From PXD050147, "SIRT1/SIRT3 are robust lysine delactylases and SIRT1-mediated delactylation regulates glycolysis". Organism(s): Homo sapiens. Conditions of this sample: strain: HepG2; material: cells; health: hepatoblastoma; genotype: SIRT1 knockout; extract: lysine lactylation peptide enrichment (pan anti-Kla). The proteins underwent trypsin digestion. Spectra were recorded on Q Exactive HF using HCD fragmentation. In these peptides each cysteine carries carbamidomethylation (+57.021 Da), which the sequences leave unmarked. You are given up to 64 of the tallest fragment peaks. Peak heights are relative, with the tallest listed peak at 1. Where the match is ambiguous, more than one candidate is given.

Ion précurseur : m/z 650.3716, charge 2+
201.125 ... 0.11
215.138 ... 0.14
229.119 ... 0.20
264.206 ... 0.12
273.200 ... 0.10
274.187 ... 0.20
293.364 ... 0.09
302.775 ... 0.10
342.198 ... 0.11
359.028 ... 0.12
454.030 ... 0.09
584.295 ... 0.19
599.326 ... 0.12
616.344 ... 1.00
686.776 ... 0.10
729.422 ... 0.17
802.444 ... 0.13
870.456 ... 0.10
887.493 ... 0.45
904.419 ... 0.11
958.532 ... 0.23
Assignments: y5 at 616.344 | y6 +L at 729.422 | y8 +GT at 887.493 | y9 +A at 958.532 | b2 +LD at 229.119 | b3 +L at 342.198 | y5-17 at 599.326 | y8-17 at 870.456 | a2 at 201.125 | TL internal at 215.138
Best hit: LDLAGTLPGSK(lac)R, uncertain